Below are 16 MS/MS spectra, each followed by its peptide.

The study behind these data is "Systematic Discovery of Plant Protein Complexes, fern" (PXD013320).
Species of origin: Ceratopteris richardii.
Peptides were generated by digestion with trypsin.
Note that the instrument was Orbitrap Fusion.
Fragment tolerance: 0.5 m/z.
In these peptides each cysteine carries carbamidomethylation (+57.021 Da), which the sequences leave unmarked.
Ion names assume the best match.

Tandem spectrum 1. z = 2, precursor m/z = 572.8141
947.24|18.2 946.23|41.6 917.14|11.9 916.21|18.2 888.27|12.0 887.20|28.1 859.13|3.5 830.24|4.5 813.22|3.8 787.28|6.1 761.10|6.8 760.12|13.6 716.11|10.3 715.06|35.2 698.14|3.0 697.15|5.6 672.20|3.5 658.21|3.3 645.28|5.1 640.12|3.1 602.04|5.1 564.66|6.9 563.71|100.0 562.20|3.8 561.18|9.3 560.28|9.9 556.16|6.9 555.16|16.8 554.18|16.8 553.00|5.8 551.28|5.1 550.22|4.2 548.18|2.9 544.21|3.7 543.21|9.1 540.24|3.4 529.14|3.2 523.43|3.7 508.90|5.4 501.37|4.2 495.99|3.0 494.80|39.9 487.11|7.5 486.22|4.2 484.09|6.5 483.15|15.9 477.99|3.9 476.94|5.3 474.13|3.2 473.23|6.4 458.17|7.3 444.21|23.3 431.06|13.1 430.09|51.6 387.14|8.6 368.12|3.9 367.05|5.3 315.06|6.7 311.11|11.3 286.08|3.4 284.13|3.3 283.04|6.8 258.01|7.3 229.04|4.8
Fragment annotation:
ion	m/z
y4	430.09
y5	487.11
y8	760.12
y10	946.23
b3	286.08
b7	658.21
b8	715.06
y2-NH3	229.04
y3-H2O	315.06
b4-H2O	367.05
b6-H2O	553.00
b7-H2O	640.12
b8-H2O	697.15
a3	258.01
precursor-H2O²⁺	563.71
y4 13C	431.06
b8-H2O 13C	698.14
b8 13C	716.11
y8 13C	761.10
y10 13C	947.24
Top candidate: VVSVDASGPSVK (prob. 0.99)
Modified residues: none
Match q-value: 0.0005
Source protein: Dihydrolipoyl dehydrogenase (KP509_33G058700, A0A8T2QQI5)
Location: 288-299
Stretches of unproven order: D5-S7, P9-K12

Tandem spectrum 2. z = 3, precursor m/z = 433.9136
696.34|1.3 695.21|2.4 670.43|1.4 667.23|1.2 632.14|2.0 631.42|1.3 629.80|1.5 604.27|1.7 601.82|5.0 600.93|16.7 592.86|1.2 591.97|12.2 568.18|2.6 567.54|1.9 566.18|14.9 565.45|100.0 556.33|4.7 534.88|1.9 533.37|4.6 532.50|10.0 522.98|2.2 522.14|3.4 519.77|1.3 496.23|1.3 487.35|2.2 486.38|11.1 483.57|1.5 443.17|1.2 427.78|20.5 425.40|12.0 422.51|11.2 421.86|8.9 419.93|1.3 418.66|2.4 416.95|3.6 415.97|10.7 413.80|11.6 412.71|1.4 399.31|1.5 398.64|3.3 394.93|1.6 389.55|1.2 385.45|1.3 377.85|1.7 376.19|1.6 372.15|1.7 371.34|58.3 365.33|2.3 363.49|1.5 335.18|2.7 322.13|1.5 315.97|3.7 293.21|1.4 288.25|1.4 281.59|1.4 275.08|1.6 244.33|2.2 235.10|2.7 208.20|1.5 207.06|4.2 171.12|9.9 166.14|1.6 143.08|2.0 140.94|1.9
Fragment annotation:
ion	m/z
y7²⁺	335.18
y10²⁺	486.38
y12²⁺	565.45
y13²⁺	600.93
b2	171.12
b5	415.97
b7²⁺	315.97
y12-H2O³⁺	371.34
a2	143.08
precursor-H2O³⁺	427.78
b5 13C	416.95
Top candidate: VASASSKPSAAVPK (prob. 0.99)
Modified residues: none
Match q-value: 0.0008
Source protein: AMP-activated protein kinase glycogen-binding domain-containing protein (KP509_29G038500, A0A8T2R8K3)
Location: 192-205
Stretches of unproven order: S3-A4, S6-K7, P8-K14

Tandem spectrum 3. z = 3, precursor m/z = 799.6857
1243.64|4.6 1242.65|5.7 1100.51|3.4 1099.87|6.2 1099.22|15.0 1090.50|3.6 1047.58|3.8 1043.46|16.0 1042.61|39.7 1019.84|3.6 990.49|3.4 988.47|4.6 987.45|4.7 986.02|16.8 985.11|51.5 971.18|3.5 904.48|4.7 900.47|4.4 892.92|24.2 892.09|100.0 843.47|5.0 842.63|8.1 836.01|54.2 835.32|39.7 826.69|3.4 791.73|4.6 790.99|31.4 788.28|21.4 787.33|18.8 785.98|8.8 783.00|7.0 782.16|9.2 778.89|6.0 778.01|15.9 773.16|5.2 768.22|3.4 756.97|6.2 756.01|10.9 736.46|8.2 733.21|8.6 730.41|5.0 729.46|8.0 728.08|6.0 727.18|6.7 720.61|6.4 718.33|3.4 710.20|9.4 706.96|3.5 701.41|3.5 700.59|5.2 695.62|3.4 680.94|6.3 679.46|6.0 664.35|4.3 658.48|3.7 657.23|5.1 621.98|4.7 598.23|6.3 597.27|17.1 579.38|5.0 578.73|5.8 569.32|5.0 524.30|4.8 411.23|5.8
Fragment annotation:
ion	m/z
y13²⁺	778.01
y14²⁺	835.32
y15²⁺	892.09
y16²⁺	985.11
y17²⁺	1042.61
y18²⁺	1099.22
y18³⁺	733.21
b4-H2O	411.23
b5-H2O	597.27
b5-H2O 13C	598.23
Top candidate: EALDWLDDNQSADKEDFEEK (prob. 0.90)
Modified residues: none
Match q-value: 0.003
Source protein: Luminal-binding protein 5 (KP509_15G052600, A0A8T2T3E3)
Location: 607-626
Stretches of unproven order: E1-A2, D8-K20

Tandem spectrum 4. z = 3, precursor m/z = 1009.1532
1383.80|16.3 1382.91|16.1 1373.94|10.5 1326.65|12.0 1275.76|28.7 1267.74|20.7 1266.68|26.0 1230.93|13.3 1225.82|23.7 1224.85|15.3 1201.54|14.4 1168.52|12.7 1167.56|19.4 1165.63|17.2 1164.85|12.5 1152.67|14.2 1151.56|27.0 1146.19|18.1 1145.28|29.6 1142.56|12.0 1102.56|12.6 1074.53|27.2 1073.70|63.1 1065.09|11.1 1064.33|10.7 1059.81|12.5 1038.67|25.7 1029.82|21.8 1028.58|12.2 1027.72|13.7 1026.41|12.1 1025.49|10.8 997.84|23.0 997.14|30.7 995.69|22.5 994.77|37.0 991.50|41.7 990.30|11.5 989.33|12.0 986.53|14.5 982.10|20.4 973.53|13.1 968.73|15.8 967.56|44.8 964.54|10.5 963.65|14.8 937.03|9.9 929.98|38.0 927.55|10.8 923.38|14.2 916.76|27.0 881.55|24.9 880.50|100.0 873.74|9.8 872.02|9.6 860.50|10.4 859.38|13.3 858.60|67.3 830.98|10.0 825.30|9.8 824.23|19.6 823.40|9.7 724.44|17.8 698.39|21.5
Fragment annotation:
ion	m/z
y6	724.44
y7	823.40
y8	880.50
y9	967.56
y10	1038.67
y11	1167.56
y12	1266.68
y22²⁺	1164.85
b6	698.39
b15²⁺	830.98
b17²⁺	929.98
b18²⁺	994.77
b20²⁺	1073.70
b22²⁺	1151.56
b24²⁺	1275.76
b26²⁺	1382.91
y8 13C	881.55
y9 13C	968.73
y11 13C	1168.52
y12 13C	1267.74
Top candidate: RDPSEIPWSDAGADYVVEASGVFTTIDK (prob. 0.90)
Modified residues: none
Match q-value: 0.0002
Source protein: Glyceraldehyde-3-phosphate dehydrogenase (KP509_13G026600, A0A8T2TGG8)
Location: 174-201
Stretches of unproven order: R1-I6, P7-Y15, F23-T24, T25-I26, D27-K28

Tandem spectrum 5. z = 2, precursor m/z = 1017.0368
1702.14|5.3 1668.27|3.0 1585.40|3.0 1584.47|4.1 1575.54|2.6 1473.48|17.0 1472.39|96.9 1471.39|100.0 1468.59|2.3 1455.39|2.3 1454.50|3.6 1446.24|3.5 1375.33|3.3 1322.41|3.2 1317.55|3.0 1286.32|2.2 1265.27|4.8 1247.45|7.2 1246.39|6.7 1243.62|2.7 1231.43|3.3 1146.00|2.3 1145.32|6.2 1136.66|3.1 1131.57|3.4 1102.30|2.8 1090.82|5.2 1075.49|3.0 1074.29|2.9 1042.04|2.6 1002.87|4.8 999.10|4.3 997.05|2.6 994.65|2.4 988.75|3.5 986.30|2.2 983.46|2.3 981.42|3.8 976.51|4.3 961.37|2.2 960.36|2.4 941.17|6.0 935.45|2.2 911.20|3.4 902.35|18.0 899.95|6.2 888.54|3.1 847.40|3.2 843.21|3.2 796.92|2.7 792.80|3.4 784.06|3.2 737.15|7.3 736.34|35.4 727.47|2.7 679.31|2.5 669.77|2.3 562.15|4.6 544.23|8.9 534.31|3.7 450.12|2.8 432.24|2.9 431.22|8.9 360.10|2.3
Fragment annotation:
ion	m/z
y4	431.22
y5	544.23
y10	960.36
y11	1074.29
y12	1145.32
y13	1246.39
y14	1317.55
y16	1471.39
y16²⁺	736.34
y17²⁺	792.80
y18²⁺	843.21
y19²⁺	899.95
y20²⁺	935.45
b5	562.15
y16-NH3	1454.50
y4 13C	432.24
y16-NH3 13C	1455.39
y16 13C	1472.39
Top candidate: YALTIPGATANGNSGTLVNAK (prob. 0.99)
Modified residues: none
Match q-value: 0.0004
Source protein: glucan endo-1,3-beta-D-glucosidase (KP509_33G048900, A0A8T2QPE7)
Location: 351-371
Stretches of unproven order: P6-G7, G12-T16, V18-K21

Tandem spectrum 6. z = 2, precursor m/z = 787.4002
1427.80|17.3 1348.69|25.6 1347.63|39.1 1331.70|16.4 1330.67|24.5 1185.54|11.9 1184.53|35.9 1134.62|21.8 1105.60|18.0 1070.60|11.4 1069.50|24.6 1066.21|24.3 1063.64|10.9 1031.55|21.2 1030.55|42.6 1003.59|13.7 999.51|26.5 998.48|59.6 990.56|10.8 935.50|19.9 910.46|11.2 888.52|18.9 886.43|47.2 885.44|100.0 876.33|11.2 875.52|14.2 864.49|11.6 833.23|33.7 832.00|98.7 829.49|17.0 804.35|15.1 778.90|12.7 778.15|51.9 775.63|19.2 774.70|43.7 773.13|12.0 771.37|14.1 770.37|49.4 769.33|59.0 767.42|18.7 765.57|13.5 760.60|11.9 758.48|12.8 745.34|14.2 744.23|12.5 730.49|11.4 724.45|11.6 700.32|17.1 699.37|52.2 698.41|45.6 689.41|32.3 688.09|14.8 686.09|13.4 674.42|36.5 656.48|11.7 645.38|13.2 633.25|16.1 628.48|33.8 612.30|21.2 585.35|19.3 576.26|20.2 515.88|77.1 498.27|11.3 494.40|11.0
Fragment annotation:
ion	m/z
y4	498.27
y5	612.30
y6	699.37
y7	770.37
y8	885.44
y9	998.48
y10	1069.50
y11	1184.53
y12	1347.63
y12²⁺	674.42
b5	576.26
b6	689.41
b7	804.35
b8	875.52
b13	1427.80
precursor-H2O²⁺	778.15
y6 13C	700.32
y7 13C	771.37
y8 13C	886.43
y9 13C	999.51
y10 13C	1070.60
y11 13C	1185.54
y12 13C	1348.69
Top candidate: LLYDAIDASNGFFK (prob. 0.99)
Modified residues: none
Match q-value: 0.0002
Source protein: phosphoserine transaminase (KP509_36G002500, A0A8T2Q984)
Location: 347-360
Stretches of unproven order: G11-F13

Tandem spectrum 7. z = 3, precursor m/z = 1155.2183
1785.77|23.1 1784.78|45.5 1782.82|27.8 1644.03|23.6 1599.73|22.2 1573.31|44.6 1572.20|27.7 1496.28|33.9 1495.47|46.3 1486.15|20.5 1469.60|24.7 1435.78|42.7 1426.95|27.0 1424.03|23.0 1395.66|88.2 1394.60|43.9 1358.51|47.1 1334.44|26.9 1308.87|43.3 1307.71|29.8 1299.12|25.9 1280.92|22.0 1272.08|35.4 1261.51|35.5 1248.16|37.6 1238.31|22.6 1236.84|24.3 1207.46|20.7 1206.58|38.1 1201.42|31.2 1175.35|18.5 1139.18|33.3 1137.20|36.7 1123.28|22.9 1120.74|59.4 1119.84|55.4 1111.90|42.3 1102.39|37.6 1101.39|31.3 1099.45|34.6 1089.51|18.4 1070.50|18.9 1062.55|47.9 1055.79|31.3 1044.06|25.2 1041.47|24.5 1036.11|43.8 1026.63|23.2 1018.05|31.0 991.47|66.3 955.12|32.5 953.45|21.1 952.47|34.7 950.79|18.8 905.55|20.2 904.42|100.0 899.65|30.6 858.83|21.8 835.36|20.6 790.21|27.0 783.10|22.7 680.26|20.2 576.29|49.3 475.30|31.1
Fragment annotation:
ion	m/z
y4	475.30
y5	576.29
y9	904.42
y10	991.47
y11	1062.55
y13	1206.58
y14	1307.71
y15	1394.60
y17²⁺	783.10
b11	1041.47
b15	1469.60
b18	1784.78
b19²⁺	950.79
b25²⁺	1201.42
b26²⁺	1236.84
b27²⁺	1280.92
b28²⁺	1308.87
b32²⁺	1495.47
b7-NH3	680.26
b10-H2O	952.47
b21-H2O²⁺	1026.63
b31-H2O²⁺	1435.78
b32-H2O²⁺	1486.15
b34-H2O²⁺	1572.20
y9 13C	905.55
y13 13C	1207.46
b18 13C	1785.77
Top candidate: ALAPESQSSVANGEQESVDAVSTSGASGGTLTTAQR (prob. 0.90)
Modified residues: none
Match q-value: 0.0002
Source protein: Ribonuclease (KP509_26G032900, A0A8T2RM75)
Location: 221-256
Stretches of unproven order: A1-A11, N12-Q15, E16-V18, A20-V21, S24-G25, G29-L31, T33-R36

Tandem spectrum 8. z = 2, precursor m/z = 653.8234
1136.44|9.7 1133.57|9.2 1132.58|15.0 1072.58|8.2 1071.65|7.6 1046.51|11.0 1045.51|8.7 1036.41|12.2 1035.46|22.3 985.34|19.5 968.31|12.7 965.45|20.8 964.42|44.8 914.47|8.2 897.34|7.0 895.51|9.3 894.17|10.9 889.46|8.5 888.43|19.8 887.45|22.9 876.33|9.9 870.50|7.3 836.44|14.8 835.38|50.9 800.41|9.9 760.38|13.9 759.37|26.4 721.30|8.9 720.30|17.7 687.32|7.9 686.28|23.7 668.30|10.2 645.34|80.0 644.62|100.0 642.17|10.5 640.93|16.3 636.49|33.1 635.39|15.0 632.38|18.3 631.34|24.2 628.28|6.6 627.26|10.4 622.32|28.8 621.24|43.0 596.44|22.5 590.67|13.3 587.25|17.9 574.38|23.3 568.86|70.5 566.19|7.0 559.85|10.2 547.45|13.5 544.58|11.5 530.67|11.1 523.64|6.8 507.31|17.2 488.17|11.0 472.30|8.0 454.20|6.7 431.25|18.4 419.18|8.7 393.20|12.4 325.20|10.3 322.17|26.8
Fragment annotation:
ion	m/z
y2	322.17
y3	393.20
y4	507.31
y5	621.24
y6	720.30
y7	835.38
y8	964.42
y9	1035.46
y10	1136.44
y10²⁺	568.86
b5	472.30
b6	587.25
b7	686.28
b8	800.41
b9	914.47
b10	985.34
b11	1132.58
b4-H2O	325.20
b5-H2O	454.20
b7-H2O	668.30
b9-NH3	897.34
precursor-H2O²⁺	644.62
b7 13C	687.32
y6 13C	721.30
y7 13C	836.44
y8 13C	965.45
y9 13C	1036.41
b11 13C	1133.57
Top candidate: GITAEDVNNAFR (prob. 0.99)
Modified residues: none
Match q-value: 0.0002
Source protein: Glyceraldehyde-3-phosphate dehydrogenase (KP509_32G068400, A0A8T2QUK8)
Location: 322-333
Stretches of unproven order: G1-I2

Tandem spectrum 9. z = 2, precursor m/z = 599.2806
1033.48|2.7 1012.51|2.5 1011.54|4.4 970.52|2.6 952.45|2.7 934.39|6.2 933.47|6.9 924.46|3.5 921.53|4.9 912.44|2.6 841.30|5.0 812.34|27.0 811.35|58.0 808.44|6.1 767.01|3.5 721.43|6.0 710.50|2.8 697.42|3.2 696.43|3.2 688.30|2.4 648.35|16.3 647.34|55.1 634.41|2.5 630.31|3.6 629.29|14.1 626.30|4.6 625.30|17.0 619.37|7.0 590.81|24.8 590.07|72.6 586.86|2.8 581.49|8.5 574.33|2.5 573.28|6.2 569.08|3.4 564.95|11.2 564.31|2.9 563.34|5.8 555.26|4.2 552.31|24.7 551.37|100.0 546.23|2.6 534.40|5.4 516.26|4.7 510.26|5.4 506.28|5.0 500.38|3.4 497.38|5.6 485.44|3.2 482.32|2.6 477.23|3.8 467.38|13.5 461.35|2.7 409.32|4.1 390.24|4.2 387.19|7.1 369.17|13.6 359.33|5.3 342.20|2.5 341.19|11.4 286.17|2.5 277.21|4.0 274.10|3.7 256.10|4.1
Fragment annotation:
ion	m/z
y3	409.32
y4	510.26
y5	625.30
y6	811.35
y8	1011.54
b3	274.10
b4	387.19
b5	573.28
b6	688.30
b8	952.45
b3-H2O	256.10
b4-H2O	369.17
b5-H2O	555.26
a4	359.33
precursor-H2O²⁺	590.07
b5 13C	574.33
y5 13C	626.30
y6 13C	812.34
y8 13C	1012.51
Top candidate: ADSIWDTYAR (prob. 0.99)
Modified residues: none
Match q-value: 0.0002
Source protein: Beta-glucosidase (KP509_17G079800, A0A8T2SZD9)
Location: 112-121
Stretches of unproven order: A1-D2, A9-R10

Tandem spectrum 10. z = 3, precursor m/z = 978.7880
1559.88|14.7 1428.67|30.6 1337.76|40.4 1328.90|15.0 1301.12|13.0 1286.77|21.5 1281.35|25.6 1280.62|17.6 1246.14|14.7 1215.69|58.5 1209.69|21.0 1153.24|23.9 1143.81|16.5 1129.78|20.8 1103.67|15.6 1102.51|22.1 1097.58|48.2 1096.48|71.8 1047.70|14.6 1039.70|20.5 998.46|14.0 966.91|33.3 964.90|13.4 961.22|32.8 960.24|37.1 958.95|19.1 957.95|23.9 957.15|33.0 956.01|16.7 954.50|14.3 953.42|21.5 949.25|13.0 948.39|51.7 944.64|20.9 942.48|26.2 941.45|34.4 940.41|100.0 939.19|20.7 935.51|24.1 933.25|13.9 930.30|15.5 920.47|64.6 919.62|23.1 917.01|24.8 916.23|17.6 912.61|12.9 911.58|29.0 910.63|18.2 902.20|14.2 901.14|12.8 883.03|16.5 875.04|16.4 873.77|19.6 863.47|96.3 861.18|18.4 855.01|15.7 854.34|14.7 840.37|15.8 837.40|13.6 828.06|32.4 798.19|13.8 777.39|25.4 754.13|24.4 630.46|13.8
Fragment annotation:
ion	m/z
y6	630.46
y7	777.39
y8	940.41
y9	1039.70
y10	1096.48
y11	1209.69
y12	1280.62
y14²⁺	754.13
y18²⁺	960.24
b14	1428.67
b16²⁺	828.06
b17²⁺	863.47
b19²⁺	948.39
b22²⁺	1153.24
b25²⁺	1281.35
b26²⁺	1337.76
y16²⁺ or b17-H2O²⁺	854.34
y8 13C	941.45
y10 13C	1097.58
Top candidate: LSPFGSHSDSPDSNPEALGVYM[Oxidation]ANALNK (prob. 0.90)
Modified residues: oxidation on M22
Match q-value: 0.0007
Source protein: NADH:flavin oxidoreductase/NADH oxidase N-terminal domain-containing protein (KP509_11G058100, A0A8T2TUW8)
Location: 247-274
Stretches of unproven order: L1-S10, P11-N14, P15-E16, A23-A25, N27-K28

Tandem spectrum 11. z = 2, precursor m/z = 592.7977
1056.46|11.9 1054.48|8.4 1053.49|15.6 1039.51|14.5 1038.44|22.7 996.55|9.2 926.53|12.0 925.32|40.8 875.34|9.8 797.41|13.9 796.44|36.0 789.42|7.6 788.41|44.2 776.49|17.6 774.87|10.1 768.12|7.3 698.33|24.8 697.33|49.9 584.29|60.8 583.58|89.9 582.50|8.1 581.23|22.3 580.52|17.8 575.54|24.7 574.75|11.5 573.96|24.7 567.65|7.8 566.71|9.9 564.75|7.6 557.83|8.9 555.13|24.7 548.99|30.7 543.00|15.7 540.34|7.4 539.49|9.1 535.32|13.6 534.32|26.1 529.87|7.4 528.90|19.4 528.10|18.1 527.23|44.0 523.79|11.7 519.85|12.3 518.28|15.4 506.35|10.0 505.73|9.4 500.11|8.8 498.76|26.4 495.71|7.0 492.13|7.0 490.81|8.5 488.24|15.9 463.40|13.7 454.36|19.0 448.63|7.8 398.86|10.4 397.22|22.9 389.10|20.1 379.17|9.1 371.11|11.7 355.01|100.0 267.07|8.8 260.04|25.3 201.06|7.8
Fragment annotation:
ion	m/z
y3	397.22
y4	534.32
y5	697.33
y6	796.44
y6²⁺	398.86
y8	996.55
y8²⁺	498.76
y9	1053.49
y9²⁺	527.23
b3	260.04
b4	389.10
b5	488.24
b7	788.41
b9	1038.44
b9²⁺	519.85
y3-H2O	379.17
b4-H2O	371.11
y7²⁺ or b8²⁺	463.40
b8 or y7	925.32
precursor-H2O²⁺	583.58
y5 13C	698.33
b7 13C	789.42
y6 13C	797.41
b9 13C	1039.51
y9 13C	1054.48
Top candidate: MGAEVYHHLK (prob. 0.99)
Modified residues: none
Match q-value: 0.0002
Source protein: phosphopyruvate hydratase (KP509_03G018000, A0A8T2V0M1)
Location: 189-198
Stretches of unproven order: H8-L9

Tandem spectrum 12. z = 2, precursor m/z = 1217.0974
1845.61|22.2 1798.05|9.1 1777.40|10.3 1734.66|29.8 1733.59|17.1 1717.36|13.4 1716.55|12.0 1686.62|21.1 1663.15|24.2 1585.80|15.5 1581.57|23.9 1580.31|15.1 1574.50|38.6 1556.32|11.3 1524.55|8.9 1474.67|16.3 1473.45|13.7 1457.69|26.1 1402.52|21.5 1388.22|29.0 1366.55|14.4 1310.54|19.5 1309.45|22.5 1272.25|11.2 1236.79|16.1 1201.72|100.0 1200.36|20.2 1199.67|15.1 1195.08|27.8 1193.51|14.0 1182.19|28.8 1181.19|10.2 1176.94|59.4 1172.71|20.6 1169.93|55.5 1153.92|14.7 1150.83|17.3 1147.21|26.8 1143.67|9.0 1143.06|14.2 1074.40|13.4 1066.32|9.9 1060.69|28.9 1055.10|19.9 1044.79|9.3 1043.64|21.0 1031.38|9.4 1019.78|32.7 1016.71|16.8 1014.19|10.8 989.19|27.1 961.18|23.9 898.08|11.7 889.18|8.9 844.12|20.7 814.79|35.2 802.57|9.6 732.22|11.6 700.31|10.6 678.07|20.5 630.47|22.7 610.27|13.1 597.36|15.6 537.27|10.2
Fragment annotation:
ion	m/z
y6	700.31
y9	1031.38
y11	1309.45
y20²⁺	1143.67
b7	732.22
b9	961.18
b12	1402.52
b15	1733.59
b15-NH3	1716.55
y11 13C	1310.54
b15-NH3 13C	1717.36
Top candidate: FPSSEALQTYYDFAIPDIVEK (prob. 0.90)
Modified residues: none
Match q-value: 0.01
Source protein: Stress-response A/B barrel domain-containing protein (KP509_23G031000, A0A8T2RYY8)
Location: 109-129
Stretches of unproven order: P2-L7, Q8-T9, Y11-D12, F13-I15, P16-K21

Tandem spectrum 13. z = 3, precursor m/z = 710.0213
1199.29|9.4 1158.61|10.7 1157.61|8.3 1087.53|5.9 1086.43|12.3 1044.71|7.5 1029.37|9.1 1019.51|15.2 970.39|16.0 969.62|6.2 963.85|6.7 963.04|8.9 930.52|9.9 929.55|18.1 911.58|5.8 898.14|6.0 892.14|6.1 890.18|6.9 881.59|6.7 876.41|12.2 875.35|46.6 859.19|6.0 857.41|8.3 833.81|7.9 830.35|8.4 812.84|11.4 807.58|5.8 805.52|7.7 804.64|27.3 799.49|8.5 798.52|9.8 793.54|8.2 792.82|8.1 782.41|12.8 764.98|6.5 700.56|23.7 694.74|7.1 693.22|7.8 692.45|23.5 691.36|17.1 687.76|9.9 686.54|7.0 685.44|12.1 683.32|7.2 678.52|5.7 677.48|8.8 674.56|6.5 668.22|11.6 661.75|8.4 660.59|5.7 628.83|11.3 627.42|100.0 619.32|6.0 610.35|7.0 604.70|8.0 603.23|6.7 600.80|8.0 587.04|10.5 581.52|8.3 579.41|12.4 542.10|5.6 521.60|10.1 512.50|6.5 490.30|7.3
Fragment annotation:
ion	m/z
y6	668.22
y7	782.41
y8	929.55
y12²⁺	627.42
y15²⁺	792.82
b10	875.35
b12	1029.37
b13	1086.43
b17²⁺	804.64
b20²⁺	963.04
b10-H2O	857.41
b10 13C	876.41
y8 13C	930.52
b13 13C	1087.53
Top candidate: GLGGSGDPAYPGGIFNFLGFGK (prob. 0.90)
Modified residues: none
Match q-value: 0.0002
Stretches of unproven order: G1-D7, P8-Y10, P11-G12, L18-F20, G21-K22

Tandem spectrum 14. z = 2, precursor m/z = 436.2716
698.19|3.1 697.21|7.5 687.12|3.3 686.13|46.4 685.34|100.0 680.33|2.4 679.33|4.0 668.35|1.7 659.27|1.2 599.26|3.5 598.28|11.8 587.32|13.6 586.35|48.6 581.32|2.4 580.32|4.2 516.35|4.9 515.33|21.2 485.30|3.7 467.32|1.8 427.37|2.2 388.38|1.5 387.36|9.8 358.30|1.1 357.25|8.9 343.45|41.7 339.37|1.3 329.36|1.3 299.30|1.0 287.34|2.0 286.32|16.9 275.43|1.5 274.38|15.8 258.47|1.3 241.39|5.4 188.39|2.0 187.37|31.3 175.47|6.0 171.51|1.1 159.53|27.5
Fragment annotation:
ion	m/z
y2	274.38
y3	387.36
y4	515.33
y5	586.35
y6	685.34
y6²⁺	343.45
b2	187.37
b3	286.32
b4	357.25
b5	485.30
b6	598.28
b6-H2O	580.32
b7-H2O	679.33
precursor-H2O²⁺	427.37
b4 13C	358.30
y3 13C	388.38
y4 13C	516.35
y5 13C	587.32
b6 13C	599.26
Top candidate: SVVAQLVR (prob. 0.99)
Modified residues: none
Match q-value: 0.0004
Source protein: (S)-2-hydroxy-acid oxidase (KP509_03G078000, A0A8T2V498)
Location: 137-144
Stretches of unproven order: S1-V2, V7-R8

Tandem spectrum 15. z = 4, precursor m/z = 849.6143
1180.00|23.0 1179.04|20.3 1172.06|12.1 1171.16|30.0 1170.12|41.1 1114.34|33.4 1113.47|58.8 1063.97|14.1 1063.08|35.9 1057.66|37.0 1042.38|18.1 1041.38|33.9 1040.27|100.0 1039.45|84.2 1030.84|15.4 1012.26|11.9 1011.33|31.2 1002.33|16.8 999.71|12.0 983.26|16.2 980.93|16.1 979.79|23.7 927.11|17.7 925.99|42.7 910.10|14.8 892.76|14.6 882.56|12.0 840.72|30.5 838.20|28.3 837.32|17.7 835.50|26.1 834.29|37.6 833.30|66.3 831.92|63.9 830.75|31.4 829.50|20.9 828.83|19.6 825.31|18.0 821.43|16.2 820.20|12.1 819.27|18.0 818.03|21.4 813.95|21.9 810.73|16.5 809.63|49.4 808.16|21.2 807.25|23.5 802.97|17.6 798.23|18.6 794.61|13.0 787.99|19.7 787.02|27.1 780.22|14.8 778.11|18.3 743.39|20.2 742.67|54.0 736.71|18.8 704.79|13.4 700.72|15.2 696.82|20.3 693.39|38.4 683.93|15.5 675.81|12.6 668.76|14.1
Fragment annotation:
ion	m/z
y18²⁺	1011.33
y19²⁺	1040.27
y20²⁺	1113.47
y20³⁺	742.67
y21²⁺	1179.04
y29³⁺	1063.08
b9	925.99
b11	1170.12
b9 13C	927.11
b11 13C	1171.16
Top candidate: HAEDDDGGELMFGGM[Oxidation]DSNHFTGTHTYVPVSR (prob. 0.90)
Modified residues: oxidation on M15
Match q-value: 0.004
Source protein: Aspartic proteinase (KP509_38G036700, A0A8T2Q3Y9)
Location: 233-263
Stretches of unproven order: H1-A2, E3-E9, G14-R31

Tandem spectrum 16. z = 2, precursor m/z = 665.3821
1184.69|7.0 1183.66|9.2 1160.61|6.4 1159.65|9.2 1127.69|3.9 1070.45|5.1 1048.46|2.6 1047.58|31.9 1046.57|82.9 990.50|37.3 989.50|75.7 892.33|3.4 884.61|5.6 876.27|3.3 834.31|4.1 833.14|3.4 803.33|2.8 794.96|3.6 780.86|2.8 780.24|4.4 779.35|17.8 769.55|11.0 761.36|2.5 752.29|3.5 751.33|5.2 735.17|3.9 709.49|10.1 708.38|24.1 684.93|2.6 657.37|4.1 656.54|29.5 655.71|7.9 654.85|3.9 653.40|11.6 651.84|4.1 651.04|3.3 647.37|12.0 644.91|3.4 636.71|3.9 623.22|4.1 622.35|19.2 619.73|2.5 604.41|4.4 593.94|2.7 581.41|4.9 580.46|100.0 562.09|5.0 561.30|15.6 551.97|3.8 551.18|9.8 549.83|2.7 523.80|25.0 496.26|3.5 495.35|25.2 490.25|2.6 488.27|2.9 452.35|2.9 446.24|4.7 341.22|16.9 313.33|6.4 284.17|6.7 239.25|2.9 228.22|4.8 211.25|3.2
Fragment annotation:
ion	m/z
y3	446.24
y4	561.30
y5	708.38
y6	779.35
y8	989.50
y8²⁺	495.35
y9	1046.57
y9²⁺	523.80
y10	1159.65
y10²⁺	580.46
b3	284.17
b4	341.22
b7	622.35
b8	769.55
b9	884.61
b10	1070.45
b11	1183.66
y6-H2O	761.36
b7-H2O	604.41
precursor-H2O²⁺	656.54
b7 13C	623.22
y5 13C	709.49
y6 13C	780.24
y8 13C	990.50
y9 13C	1047.58
y10 13C	1160.61
b11 13C	1184.69
Top candidate: GLLGPIAFDWIK (prob. 0.99)
Modified residues: none
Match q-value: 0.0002
Source protein: Acyl-coenzyme A oxidase (KP509_11G062900, A0A8T2TVZ3)
Location: 660-671
Stretches of unproven order: G1-L2, P5-I6